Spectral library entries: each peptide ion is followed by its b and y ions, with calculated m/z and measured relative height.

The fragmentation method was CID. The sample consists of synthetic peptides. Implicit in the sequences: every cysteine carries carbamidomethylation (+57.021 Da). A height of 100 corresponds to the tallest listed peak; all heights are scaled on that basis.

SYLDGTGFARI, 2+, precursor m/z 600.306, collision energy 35
[251.103 58.3] <b2+>
[282.169 0.4] <y5++>
[288.203 9.4] <y2+>
[359.240 23.6] <y3+>
[361.203 1.0] <y7++>
[364.187 28.0] <b3+>
[475.259 56.1] <y9++>
[479.214 45.9] <b4+>
[506.309 25.6] <y4+>
[534.759 68.0] <b10++>
[536.235 13.0] <b5+>
[563.330 84.4] <y5+>
[637.283 21.3] <b6+>
[664.378 21.8] <y6+>
[694.304 5.8] <b7+>
[721.399 67.5] <y7+>
[836.426 100.0] <y8+>
[841.373 8.2] <b8+>
[912.410 4.6] <b9+>
[949.510 74.3] <y9+>
[1068.511 4.9] <b10+>
[1112.573 0.4] <y10+>

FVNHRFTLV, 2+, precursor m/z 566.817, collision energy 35
[231.170 5.3] <y2+>
[247.144 8.5] <b2+>
[318.197 0.2] <y5++>
[327.677 0.8] <b5++>
[332.218 1.0] <y3+>
[361.187 3.9] <b3+>
[386.727 2.5] <y6++>
[401.211 4.2] <b6++>
[443.748 54.5] <y7++>
[451.735 38.3] <b7++>
[479.286 3.0] <y4+>
[493.283 10.9] <y8++>
[498.246 4.6] <b4+>
[508.277 100.0] <b8++>
[635.388 16.3] <y5+>
[654.347 8.2] <b5+>
[772.446 18.6] <y6+>
[801.415 7.6] <b6+>
[886.489 35.4] <y7+>
[902.463 10.1] <b7+>
[985.558 0.4] <y8+>
[1015.547 2.0] <b8+>

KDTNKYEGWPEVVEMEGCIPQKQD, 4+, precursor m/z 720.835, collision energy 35
[230.114 0.3] <b4++>
[244.129 4.4] <b2+>
[250.798 0.9] <b6+++>
[262.103 9.4] <y2+>
[293.812 2.1] <b7+++>
[294.161 2.1] <b5++>
[308.158 40.5] <y5++>
[345.177 0.5] <b3+>
[364.701 1.2] <y6++>
[374.845 1.0] <b9+++>
[390.198 8.8] <y3+>
[407.196 1.6] <b10+++>
[440.214 1.5] <b7++>
[450.210 0.5] <b11+++>
[459.220 1.2] <b4+>
[473.227 2.0] <y8++>
[483.233 5.9] <b12+++>
[516.256 2.6] <b13+++>
[518.257 3.7] <y4+>
[559.270 8.1] <b14+++>
[561.764 11.8] <b9++>
[587.315 4.1] <b5+>
[603.268 8.1] <y10++>
[615.310 60.8] <y5+>
[645.965 33.5] <b16+++>
[664.972 18.6] <b17+++>
[667.789 9.1] <y11++>
[674.812 6.6] <b11++>
[724.346 5.6] <b12++>
[728.394 3.0] <y6+>
[750.378 8.1] <b6+>
[756.010 19.7] <b19+++>
[773.880 24.3] <b13++>
[788.361 5.6] <b20+++>
[831.047 27.9] <b21+++>
[831.379 27.9] <y14++>
[838.402 40.4] <b14++>
[846.054 2.0] <y21+++>
[879.421 19.1] <b7+>
[879.737 19.1] <y22+++>
[879.906 19.1] <y15++>
[888.424 4.0] <y7+>
[903.922 11.7] <b15++>
[916.432 38.7] <b23+++>
[918.079 22.6] <y23+++>
[936.442 2.5] <b8+>
[945.446 5.1] <y8+>
[968.443 16.5] <b16++>
[972.945 0.4] <y16++>
[996.954 4.6] <b17++>
[1001.456 1.1] <y17++>
[1074.488 2.1] <y9+>
[1076.969 43.8] <b18++>
[1122.521 3.1] <b9+>
[1133.511 100.0] <b19++>
[1147.509 2.9] <y19++>
[1205.529 0.2] <y10+>
[1211.556 0.2] <y20++>
[1219.574 0.4] <b10+>
[1246.067 7.9] <b21++>
[1268.578 0.2] <y21++>
[1310.115 1.7] <b22++>
[1334.572 0.2] <y11+>
[1348.617 0.2] <b11+>
[1433.640 0.1] <y12+>
[1447.685 0.1] <b12+>
[1661.751 0.1] <y14+>
[1675.796 0.1] <b14+>

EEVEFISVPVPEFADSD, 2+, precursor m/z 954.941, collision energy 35
[336.104 0.4] <y3+>
[358.161 0.7] <b3+>
[407.141 0.5] <y4+>
[487.203 1.6] <b4+>
[554.209 2.5] <y5+>
[634.272 3.2] <b5+>
[683.252 0.7] <y6+>
[747.356 17.4] <b6+>
[780.305 40.9] <y7+>
[834.388 8.0] <b7+>
[879.373 3.4] <y8+>
[933.456 49.5] <b8+>
[976.426 100.0] <y9+>
[1030.509 0.7] <b9+>
[1075.494 11.2] <y10+>
[1129.578 14.3] <b10+>
[1162.526 29.5] <y11+>
[1226.630 0.1] <b11+>
[1275.610 5.2] <y12+>
[1355.673 2.4] <b12+>
[1422.679 3.5] <y13+>
[1502.741 0.6] <b13+>
[1551.721 0.7] <y14+>
[1573.778 0.7] <b14+>
[1650.790 0.1] <y15+>
[1688.805 0.3] <b15+>

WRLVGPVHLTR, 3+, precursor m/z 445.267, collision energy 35
[172.097 0.5] <b2++>
[175.119 6.1] <y1+>
[195.129 0.1] <y3++>
[263.658 81.2] <y4++>
[276.167 23.1] <y2+>
[278.174 0.4] <b4++>
[306.684 0.8] <b5++>
[313.193 1.2] <y5++>
[343.188 3.6] <b2+>
[355.211 22.0] <b6++>
[361.719 11.6] <y6++>
[389.251 100.0] <y3+>
[390.230 49.9] <y7++>
[404.745 5.0] <b7++>
[439.764 22.5] <y8++>
[456.272 2.1] <b3+>
[473.275 40.5] <b8++>
[496.306 3.8] <y9++>
[526.310 88.8] <y4+>
[529.817 6.9] <b9++>
[555.340 8.6] <b4+>
[574.357 2.0] <y10++>
[580.340 3.5] <b10++>
[612.362 38.6] <b5+>
[625.378 14.2] <y5+>
[709.414 1.4] <b6+>
[722.431 1.8] <y6+>
[779.452 3.4] <y7+>
[808.483 58.1] <b7+>
[878.521 0.3] <y8+>
[945.542 0.4] <b8+>
[991.605 0.1] <y9+>